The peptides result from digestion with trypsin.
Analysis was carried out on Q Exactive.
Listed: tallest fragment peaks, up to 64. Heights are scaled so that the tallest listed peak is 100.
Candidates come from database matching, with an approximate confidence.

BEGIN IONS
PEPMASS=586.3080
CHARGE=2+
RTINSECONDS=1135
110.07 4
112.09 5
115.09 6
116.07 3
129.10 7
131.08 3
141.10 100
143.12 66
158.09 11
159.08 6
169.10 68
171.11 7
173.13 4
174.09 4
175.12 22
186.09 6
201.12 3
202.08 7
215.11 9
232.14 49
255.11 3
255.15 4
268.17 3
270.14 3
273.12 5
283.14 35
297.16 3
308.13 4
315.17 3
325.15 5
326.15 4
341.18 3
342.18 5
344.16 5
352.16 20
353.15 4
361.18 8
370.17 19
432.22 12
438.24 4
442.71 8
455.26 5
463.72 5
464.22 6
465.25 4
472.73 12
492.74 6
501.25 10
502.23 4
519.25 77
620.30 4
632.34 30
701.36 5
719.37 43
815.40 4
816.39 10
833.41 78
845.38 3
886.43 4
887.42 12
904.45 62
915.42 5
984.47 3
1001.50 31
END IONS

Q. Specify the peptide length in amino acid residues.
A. A total of 12 residues.

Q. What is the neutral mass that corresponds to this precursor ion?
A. 1170.601 Da, found by subtracting 1.00728 from the m/z and multiplying the difference by 2.

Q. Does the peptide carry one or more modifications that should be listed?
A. No, there is none to report.

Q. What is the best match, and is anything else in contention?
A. GIPANSISAEGR
Match confidence: firm, 99%

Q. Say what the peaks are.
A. y1 +R = 175.12 | y2 +G = 232.14 | y3 +E = 361.18 | y4 +A = 432.22 | y5 +S = 519.25 | y6 +I = 632.34 | y7 +S = 719.37 | y8 +N = 833.41 | y9 +A = 904.45 | y10 +P = 1001.50 | y10++ = 501.25 | b2 +GI = 171.11 | b3 +P = 268.17 | y1-NH3 = 158.09 | y2-NH3 = 215.11 | y3-NH3 = 344.16 | y5-NH3 = 502.23 | y7-H2O = 701.36 | y8-H2O = 815.40 | y8-NH3 = 816.39 | y9-H2O = 886.43 | y9-NH3 = 887.42 | y10-NH3 = 984.47 | y10-NH3++ = 492.74 | a2 = 143.12 | int(SA-CO) = 131.08 | int(PA-CO) = 141.10 | int(SA) = 159.08 | int(PA) = 169.10 | int(SI-CO) = 173.13 | int(NS-CO) = 174.09 | int(AN) = 186.09 | int(SI) = 201.12 | int(NS) = 202.08 | int(ANS-H2O) = 255.11 | int(ANS) = 273.12 | int(PAN) = 283.14 | int(NSI-H2O) = 297.16 | int(NSI) = 315.17 | int(PANS) = 370.17 | R-NH3 immonium = 112.09

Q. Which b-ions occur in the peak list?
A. b2 and b3.